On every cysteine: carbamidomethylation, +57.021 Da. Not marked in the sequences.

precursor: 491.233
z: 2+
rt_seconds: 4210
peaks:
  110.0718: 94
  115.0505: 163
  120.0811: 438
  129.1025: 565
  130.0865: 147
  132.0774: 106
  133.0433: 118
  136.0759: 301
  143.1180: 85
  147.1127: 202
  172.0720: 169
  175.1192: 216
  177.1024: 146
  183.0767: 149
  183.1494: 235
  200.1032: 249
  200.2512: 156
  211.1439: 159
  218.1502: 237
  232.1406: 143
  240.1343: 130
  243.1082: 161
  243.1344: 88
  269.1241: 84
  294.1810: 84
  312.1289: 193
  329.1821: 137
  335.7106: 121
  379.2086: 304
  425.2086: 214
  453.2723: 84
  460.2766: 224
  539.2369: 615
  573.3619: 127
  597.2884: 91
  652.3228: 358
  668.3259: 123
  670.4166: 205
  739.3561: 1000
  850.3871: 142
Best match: [Carbamyl]-AQSLCFGR (very likely)
Elemental formula: C40H64N14O13S; Calculated monoisotopic mass: 980.4498 Da; Explained intensity: 47%; Bonds covered: 7 of 7; Measured neutral mass: 980.451 Da; Residues the ladder does not order: none
Peak annotations: 115.0505 (b1+), 120.0811 (Imm-F), 133.0433 (Imm-C(cam)), 175.1192 (y1+), 232.1406 (y2+), 243.1082 (b2+), 312.1289 (b3-H2O+), 329.1821 (int(QSL)), 379.2086 (y3+), 539.2369 (y4+), 652.3228 (y5+), 739.3561 (y6+), 850.3871 (y7-NH3+)

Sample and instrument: The sample originates from Tenebrio molitor. Recorded for this sample: material: ovary; time: 1 days post-eclosion. The protein sample was treated with trypsin for digestion. Fragmentation was carried out by HCD, with Q Exactive HF as the instrument.